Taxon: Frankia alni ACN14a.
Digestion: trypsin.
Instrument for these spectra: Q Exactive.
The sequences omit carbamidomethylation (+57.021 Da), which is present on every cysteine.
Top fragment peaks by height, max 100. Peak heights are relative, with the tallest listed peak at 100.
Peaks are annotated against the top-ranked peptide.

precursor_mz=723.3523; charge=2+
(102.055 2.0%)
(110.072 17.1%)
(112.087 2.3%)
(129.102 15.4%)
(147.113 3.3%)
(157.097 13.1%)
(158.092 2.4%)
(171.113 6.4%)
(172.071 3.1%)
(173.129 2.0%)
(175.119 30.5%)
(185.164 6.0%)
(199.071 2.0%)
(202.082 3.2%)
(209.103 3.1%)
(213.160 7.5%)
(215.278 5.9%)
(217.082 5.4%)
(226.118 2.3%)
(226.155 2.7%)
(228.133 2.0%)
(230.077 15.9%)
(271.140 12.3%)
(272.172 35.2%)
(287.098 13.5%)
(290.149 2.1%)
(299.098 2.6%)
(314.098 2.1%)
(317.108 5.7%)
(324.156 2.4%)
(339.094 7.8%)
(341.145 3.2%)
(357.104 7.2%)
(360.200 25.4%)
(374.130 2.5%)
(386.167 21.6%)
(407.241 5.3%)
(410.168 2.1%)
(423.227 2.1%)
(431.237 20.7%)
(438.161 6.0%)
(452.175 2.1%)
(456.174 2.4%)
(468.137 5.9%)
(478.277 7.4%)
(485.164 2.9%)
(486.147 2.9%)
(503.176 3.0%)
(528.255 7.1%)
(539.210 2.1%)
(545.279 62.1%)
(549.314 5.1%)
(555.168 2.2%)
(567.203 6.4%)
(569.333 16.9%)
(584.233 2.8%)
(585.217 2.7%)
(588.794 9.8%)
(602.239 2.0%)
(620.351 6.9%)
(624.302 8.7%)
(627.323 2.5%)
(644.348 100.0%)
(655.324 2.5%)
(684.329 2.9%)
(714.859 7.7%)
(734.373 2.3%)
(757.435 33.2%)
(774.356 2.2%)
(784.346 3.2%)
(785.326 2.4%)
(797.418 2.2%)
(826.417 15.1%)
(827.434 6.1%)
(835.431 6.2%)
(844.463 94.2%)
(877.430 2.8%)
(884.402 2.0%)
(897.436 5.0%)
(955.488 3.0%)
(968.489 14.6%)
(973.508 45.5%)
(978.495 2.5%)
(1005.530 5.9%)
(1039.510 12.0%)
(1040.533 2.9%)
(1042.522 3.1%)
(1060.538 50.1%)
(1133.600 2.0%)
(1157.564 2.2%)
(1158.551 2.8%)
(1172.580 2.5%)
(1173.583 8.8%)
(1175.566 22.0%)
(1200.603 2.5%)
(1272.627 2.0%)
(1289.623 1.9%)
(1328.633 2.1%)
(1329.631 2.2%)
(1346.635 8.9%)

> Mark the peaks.
- 175.119: y(1) +R
- 360.200: y(3) +GQ
- 431.237: y(4) +A
- 545.279: y(5) +N
- 644.348: y(6) +V
- 757.435: y(7) +I
- 844.463: y(8) +S
- 973.508: y(9) +E
- 1060.538: y(10) +S
- 1175.566: y(11) +D
- 1346.635: y(13) +GN
- 157.097: b(2) +VG
- 271.140: b(3) +N
- 386.167: b(4) +D
- 602.239: b(6) +SE
- 158.092: y(1)-NH3
- 528.255: y(5)-NH3
- 627.323: y(6)-NH3
- 827.434: y(8)-NH3
- 955.488: y(9)-H2O
- 1042.522: y(10)-H2O
- 1157.564: y(11)-H2O
- 456.174: b(5)-NH3
- 584.233: b(6)-H2O
- 585.217: b(6)-NH3
- 784.346: b(8)-H2O
- 785.326: b(8)-NH3
- 884.402: b(9)-NH3
- 129.102: a(2)
- 172.071: GN internal
- 185.164: IV-CO internal
- 199.071: SE-H2O internal
- 202.082: ND-CO internal
- 213.160: IV internal
- 217.082: SE internal
- 230.077: ND internal
- 287.098: GND internal
- 299.098: NDS-H2O internal
- 317.108: NDS internal
- 374.130: GNDS internal
- 102.055: imm(E)
- 112.087: imm(R-NH3)

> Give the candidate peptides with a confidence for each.
VGNDSESIVNAGQR, probability 99%